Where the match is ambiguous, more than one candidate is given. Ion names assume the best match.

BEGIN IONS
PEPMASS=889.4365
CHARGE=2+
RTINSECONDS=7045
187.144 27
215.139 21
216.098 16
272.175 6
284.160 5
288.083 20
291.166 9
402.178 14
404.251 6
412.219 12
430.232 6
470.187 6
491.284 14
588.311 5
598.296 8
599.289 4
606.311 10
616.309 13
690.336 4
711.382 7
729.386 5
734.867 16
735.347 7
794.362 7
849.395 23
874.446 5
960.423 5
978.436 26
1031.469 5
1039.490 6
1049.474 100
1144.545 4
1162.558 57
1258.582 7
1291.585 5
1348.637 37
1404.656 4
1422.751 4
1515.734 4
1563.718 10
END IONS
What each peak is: 291.166 [y3 +GSK], 404.251 [y4 +L], 491.284 [y5 +S], 606.311 [y6 +D], 735.347 [y7 +Q(+0.98)], 849.395 [y8 +N], 978.436 [y9 +E], 1049.474 [y10 +A], 1162.558 [y11 +I], 1348.637 [y12 +W], 1563.718 [y14 +SQ], 215.139 [b2 +TL], 430.232 [b4 +SQ], 616.309 [b5 +W], 729.386 [b6 +I], 960.423 [y9-H2O], 1031.469 [y10-H2O], 1144.545 [y11-H2O], 284.160 [b3-H2O], 412.219 [b4-H2O], 598.296 [b5-H2O], 711.382 [b6-H2O], 187.144 [a2], 588.311 [a5], 216.098 [SQ internal], 402.178 [SQW internal]
Suggested sequence: TLSQWIAENQ(+0.98)DSLGSK, probability 0.85; TLSQWIAEN(+0.98)QDSLGSK, probability 0.15
The doubt is over which residue is modified.
Molecular formula: C76H120N20O29
Theoretical neutral mass: 1776.8530 Da
Precursor error: +3.1 ppm
Bond coverage: 11 of 15
Protein's organism: Homo sapiens

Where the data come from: Sampled organism(s): Homo sapiens. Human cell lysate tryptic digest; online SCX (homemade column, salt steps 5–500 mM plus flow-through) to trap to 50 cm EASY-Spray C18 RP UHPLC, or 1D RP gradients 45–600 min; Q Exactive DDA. The sample: run type: fraction series; material: cell lysate tryptic digest; method: 2D SCX-RP UHPLC-MS/MS, long gradients; fraction: SCX 20 mM salt step. The proteins had been digested by trypsin. Precursors were fragmented using HCD.